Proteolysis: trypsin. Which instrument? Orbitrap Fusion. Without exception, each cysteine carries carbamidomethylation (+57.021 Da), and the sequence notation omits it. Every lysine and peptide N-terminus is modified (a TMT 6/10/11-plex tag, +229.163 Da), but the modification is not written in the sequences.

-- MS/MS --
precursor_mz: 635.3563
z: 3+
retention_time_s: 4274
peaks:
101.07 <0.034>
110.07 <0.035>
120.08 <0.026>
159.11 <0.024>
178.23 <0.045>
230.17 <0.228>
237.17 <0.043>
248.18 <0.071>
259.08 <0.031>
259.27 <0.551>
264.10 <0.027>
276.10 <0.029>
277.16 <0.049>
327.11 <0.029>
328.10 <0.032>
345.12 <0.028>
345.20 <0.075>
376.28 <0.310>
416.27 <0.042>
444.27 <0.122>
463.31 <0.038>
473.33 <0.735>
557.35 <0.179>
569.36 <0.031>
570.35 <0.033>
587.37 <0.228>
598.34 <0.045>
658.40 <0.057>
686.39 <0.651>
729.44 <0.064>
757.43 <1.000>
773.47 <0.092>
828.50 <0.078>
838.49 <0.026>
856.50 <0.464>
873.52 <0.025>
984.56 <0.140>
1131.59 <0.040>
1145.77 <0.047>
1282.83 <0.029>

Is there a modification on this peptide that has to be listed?
Reportable modification: yes; oxidation on M8.

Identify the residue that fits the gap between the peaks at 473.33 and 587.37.
Gap: 114.04 | Match: asparagine (N) | Residue mass: 114.04

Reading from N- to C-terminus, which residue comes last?
Lysine, symbol K.

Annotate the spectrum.
m/z 376.28: y1 +K
m/z 473.33: y2 +P
m/z 237.17: y2++
m/z 587.37: y3 +N
m/z 773.47: y5 +SV
m/z 345.20: b1 +D
m/z 444.27: b2 +V
m/z 557.35: b3 +L
m/z 686.39: b4 +E
m/z 757.43: b5 +A
m/z 856.50: b6 +V
m/z 984.56: b7 +Q
m/z 1131.59: b8 +M[Oxidation]
m/z 569.36: y3-H2O
m/z 570.35: y3-NH3
m/z 838.49: b6-H2O
m/z 416.27: a2
m/z 658.40: a4
m/z 729.44: a5
m/z 828.50: a6
m/z 276.10: QM[Oxidation] internal
m/z 101.07: imm Q
m/z 230.17: whole tag

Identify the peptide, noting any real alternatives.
{"DVLEAVQM[Oxidation]SVNPK": "99%"}

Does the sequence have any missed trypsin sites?
No missed sites.

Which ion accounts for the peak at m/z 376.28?
The signal at m/z 376.28 is annotated y1: the last residue (K), charge 1+.

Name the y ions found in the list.
y1, y2, y3 and y5.